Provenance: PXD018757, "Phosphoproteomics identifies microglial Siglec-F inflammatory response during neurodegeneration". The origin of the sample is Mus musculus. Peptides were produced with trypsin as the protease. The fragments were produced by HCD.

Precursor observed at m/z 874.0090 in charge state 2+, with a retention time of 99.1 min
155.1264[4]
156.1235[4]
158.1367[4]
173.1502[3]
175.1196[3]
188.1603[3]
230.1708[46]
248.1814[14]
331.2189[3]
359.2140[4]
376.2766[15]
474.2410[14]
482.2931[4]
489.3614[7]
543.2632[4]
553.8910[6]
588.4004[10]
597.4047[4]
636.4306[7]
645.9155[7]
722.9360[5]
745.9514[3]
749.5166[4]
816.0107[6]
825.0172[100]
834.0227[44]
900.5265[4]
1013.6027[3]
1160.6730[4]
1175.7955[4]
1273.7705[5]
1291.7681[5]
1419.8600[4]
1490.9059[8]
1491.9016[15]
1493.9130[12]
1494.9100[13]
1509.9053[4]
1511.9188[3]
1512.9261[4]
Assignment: [TMT6plex]-EDS[Phospho]K[TMT6plex]LFLK[TMT6plex]
Match probability: 0.99
Mods: a TMT 6/10/11-plex tag on the N-terminus, phosphorylation on S3, a TMT 6/10/11-plex tag on K4 and a TMT 6/10/11-plex tag on K8
Calculated mass: 1745.9937 Da
Precursor mass error: +5.6 ppm
Matched intensity: 60%
From protein: Large neutral amino acids transporter small subunit 4 (Slc43a2, Q8CGA3)
Protein positions: 550-557
Protein's organism: Mus musculus
Measured neutral mass: 1746.003 Da
Residues the ladder does not order: none
Ion assignments: 230.1708 tag ion, 331.2189 a1, 359.2140 b1, 376.2766 y1, 474.2410 b2, 489.3614 y2, 543.2632 b3-98, 553.8910 y5^2+, 588.4004 y6-98^2+, 636.4306 y3, 645.9155 y7-98^2+, 749.5166 y4, 825.0172 precursor-98^2+, 900.5265 b4-98, 1013.6027 b5-98, 1160.6730 b6-98, 1175.7955 y6-98, 1273.7705 y6